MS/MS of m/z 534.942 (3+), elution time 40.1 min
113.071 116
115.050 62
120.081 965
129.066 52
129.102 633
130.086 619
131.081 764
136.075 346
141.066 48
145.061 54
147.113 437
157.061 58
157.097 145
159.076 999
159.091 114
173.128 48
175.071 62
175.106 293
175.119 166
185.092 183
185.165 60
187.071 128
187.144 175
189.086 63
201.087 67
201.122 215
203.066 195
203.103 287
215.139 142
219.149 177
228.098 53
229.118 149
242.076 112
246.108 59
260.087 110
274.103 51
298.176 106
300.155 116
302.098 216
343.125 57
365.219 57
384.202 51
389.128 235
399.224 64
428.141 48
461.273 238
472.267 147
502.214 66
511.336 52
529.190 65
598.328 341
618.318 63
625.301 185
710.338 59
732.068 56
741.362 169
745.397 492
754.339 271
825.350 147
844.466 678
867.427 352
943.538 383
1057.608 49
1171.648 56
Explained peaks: 147.113 -> y1; 461.273 -> y4; 598.328 -> y5; 745.397 -> y6; 844.466 -> y7; 943.538 -> y8; 472.267 -> y8++; 1171.648 -> y10; 159.076 -> b2; 246.108 -> b3; 129.102 -> y1-H2O; 130.086 -> y1-NH3; 141.066 -> b2-H2O; 228.098 -> b3-H2O; 343.125 -> b4-H2O; 529.190 -> b6-H2O; 131.081 -> a2; 145.061 -> int(GS); 173.128 -> int(SL-CO); 175.071 -> int(SD-CO); 187.071 -> int(DA); 201.122 -> int(SL); 203.066 -> int(SD); 229.118 -> int(DL); 242.076 -> int(GSD-H2O); 260.087 -> int(GSD); 274.103 -> int(SDA); 300.155 -> int(ADL); 302.098 -> int(DAD); 384.202 -> int(VFH); 389.128 -> int(SDAD); 399.224 -> int(ADLV); 120.081 -> F immonium
Putative IDs:
1. TGSDADLVVFHNSLK (near certain)
Modified residues: none
Bonds covered: 9 of 14
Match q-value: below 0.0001
From protein: 2'-5'-oligoadenylate synthase 2 (OAS2, P29728)
Neutral mass: 1601.804 Da
Order taken from the database: T1-G2, D4-A5, D6-L7, N12-L14

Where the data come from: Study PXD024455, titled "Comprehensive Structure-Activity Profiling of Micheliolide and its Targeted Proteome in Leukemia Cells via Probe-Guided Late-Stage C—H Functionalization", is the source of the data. Species sampled: Homo sapiens. The sample: strain: M9-ENL1; material: cell lysate; extract: neutravidin pull-down with biotinylated micheliolide probe. The proteins had been digested by trypsin. Data were collected with HCD fragmentation on Q Exactive Plus.